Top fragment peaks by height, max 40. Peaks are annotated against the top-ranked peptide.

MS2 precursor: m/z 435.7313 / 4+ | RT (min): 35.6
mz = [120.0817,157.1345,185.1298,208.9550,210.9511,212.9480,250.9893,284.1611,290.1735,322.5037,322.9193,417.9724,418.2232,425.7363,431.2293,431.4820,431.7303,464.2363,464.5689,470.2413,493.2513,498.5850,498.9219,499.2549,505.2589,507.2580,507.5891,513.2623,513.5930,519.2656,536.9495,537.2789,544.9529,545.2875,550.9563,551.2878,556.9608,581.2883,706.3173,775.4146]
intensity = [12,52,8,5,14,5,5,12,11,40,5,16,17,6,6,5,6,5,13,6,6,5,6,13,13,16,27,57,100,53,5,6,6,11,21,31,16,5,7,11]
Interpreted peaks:
* 290.1735 = y4^2
* 425.7363 = y6^2
* 284.1611 = y6^3
* 322.5037 = y7^3
* 470.2413 = y11^3
* 519.2656 = y12^3
* 556.9608 = y13^3
* 417.9724 = y13^4
* 185.1298 = b2
* 775.4146 = b7
* 581.2883 = b10^2
* 157.1345 = a2
* 431.2293 = precursor-18^4
* 120.0817 = imm F
* 418.2232 = y13^4 M+1
* 431.4820 = precursor-18^4 M+1
* 431.7303 = precursor-18^4 M+2
Peptide call: ALFTRGEDRDRFTR (0.90)
Molecular formula: C74H118N26O23
Mass error: +5.6 ppm
Share of listed intensity explained: 42%
Backbone bonds with an ion: 6 of 13
Taxon: Homo sapiens
Neutral mass: 1738.896 Da
Residues the ladder does not order: T4-E7, R9-D10, R11-R14

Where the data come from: Organism: Homo sapiens. Proteins were subjected to digestion with trypsin. Frag. method: HCD.